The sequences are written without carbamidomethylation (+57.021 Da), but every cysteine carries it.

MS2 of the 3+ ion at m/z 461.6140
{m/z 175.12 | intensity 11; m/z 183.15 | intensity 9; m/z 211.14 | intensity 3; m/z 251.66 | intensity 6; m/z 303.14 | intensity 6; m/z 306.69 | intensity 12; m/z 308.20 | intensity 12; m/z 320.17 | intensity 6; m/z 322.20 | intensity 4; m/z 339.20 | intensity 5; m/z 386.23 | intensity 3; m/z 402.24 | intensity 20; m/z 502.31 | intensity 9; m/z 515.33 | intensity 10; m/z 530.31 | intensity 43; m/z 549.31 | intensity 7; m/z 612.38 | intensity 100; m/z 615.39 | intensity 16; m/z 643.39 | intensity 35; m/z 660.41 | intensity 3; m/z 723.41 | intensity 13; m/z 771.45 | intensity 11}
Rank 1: YRPLLQPLQVR (99%)
Modifications: none; Elemental formula: C64H107N19O15; Share of listed intensity explained: 92%; Cleavages seen: 7 of 10; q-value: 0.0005; Stretches of unproven order: Y1-R2, P3-L4, Q9-V10
Annotated peaks: 175.12 is y1 | 183.15 is int(PL-CO) | 211.14 is int(PL) | 303.14 is b2-NH3 | 306.69 is y5²⁺ | 320.17 is b2 | 322.20 is b5²⁺ | 339.20 is int(LQP) | 386.23 is b6²⁺ | 402.24 is y3 | 502.31 is a4 | 515.33 is y4 | 530.31 is b4 | 612.38 is y5 | 615.39 is a5 | 643.39 is b5 | 723.41 is y6-NH3 | 771.45 is b6

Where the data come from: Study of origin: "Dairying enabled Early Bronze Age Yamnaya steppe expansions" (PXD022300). Recorded for this sample: organism: Homo sapiens; material: dental calculus (ancient). The sample was digested using trypsin. Source instrument: Q Exactive HF.